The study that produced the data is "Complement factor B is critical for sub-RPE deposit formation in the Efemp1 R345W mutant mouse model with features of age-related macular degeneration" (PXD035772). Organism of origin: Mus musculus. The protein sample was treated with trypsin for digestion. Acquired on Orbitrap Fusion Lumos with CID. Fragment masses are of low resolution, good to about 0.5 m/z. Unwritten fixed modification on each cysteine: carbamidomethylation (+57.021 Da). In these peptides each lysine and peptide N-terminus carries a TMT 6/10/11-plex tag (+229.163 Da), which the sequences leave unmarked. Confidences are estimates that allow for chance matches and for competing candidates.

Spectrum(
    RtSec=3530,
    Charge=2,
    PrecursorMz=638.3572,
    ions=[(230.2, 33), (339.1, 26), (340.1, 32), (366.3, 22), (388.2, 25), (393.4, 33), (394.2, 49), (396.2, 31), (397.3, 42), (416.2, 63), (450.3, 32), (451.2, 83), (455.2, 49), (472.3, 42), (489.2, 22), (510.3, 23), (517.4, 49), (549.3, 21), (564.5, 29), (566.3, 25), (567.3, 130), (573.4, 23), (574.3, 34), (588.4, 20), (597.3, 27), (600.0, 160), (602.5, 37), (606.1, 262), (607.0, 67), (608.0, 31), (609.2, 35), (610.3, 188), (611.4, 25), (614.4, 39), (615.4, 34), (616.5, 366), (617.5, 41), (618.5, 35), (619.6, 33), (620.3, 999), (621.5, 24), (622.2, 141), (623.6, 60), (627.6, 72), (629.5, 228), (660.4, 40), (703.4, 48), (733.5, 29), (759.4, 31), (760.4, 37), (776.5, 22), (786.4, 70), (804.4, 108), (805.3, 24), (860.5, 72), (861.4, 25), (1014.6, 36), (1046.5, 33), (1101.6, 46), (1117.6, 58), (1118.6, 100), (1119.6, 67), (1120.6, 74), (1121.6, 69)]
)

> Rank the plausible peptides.
GETVSTPLSR [99%]

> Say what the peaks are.
472.3 is y_4, 573.4 is y_5 +T, 660.4 is y_6 +S, 759.4 is y_7 +V, 860.5 is y_8 +T, 416.2 is b_2 +GE, 517.4 is b_3 +T, 616.5 is b_4 +V, 703.4 is b_5 +S, 804.4 is b_6 +T, 1014.6 is b_8 +PL, 1101.6 is b_9 +S, 786.4 is b_6-H2O, 388.2 is a_2, 489.2 is a_3, 588.4 is a_4, 776.5 is a_6, 629.5 is parent-H2O++, 617.5 is b_4 M+1, 805.3 is b_6 M+1, 861.4 is y_8 M+1

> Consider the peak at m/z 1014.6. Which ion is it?
At m/z 1014.6 the ion is b_8, which denotes the first 8 residues (GETVSTPL), charge 1+.

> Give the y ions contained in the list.
y4, y5, y6, y7 and y8.